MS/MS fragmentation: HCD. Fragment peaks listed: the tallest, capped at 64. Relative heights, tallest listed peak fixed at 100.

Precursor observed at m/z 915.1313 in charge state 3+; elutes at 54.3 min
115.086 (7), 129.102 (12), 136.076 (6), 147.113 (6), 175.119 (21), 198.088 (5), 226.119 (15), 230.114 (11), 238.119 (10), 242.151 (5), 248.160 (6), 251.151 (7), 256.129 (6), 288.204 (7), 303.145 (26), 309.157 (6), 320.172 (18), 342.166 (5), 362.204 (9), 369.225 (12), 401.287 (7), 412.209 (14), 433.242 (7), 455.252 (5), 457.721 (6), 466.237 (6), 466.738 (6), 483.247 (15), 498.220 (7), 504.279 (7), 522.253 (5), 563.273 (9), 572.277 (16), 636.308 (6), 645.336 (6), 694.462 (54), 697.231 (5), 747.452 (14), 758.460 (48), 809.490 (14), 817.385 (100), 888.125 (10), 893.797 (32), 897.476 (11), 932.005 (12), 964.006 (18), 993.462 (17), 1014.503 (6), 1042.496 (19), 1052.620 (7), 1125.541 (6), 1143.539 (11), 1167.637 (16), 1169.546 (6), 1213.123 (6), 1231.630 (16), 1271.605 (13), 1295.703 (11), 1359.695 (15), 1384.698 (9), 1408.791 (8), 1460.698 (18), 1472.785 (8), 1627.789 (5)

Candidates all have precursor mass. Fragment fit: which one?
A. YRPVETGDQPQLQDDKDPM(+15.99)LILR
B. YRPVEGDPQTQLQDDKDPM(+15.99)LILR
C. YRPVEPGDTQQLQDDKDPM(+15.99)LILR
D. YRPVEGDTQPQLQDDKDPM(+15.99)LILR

Candidate B. Matched b and y ions: 16 for A, 20 for B, 17 for C and 18 for D.

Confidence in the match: 0.99
What each peak is:
| m/z | ion |
|---|---|
| 136.076 | imm(Y) |
| 175.119 | y1 |
| 226.119 | internal-PQ |
| 230.114 | internal-QT |
| 242.151 | internal-QL |
| 288.204 | y2 |
| 303.145 | b2-NH3 |
| 320.172 | b2 |
| 401.287 | y3 |
| 457.721 | b8^2 |
| 498.220 | internal-PVEGD |
| 563.273 | b10-H2O^2 |
| 572.277 | b10^2 |
| 636.308 | b11^2 |
| 645.336 | b5 |
| 694.462 | y6-CH4SO |
| 758.460 | y6 |
| 809.490 | y7-CH4SO |
| 817.385 | b7 |
| 893.797 | parent-CH4SO^3 |
| 932.005 | y16-CH4SO^2 |
| 964.006 | y16^2 |
| 993.462 | b17^2 |
| 1014.503 | a9 |
| 1042.496 | b9 |
| 1125.541 | b10-H2O |
| 1143.539 | b10 |
| 1167.637 | y10-CH4SO |
| 1231.630 | y10 |
| 1271.605 | b11 |
| 1295.703 | y11-CH4SO |
| 1359.695 | y11 |
| 1384.698 | b12 |
| 1408.791 | y12-CH4SO |
| 1472.785 | y12 |
| 1627.789 | b14 |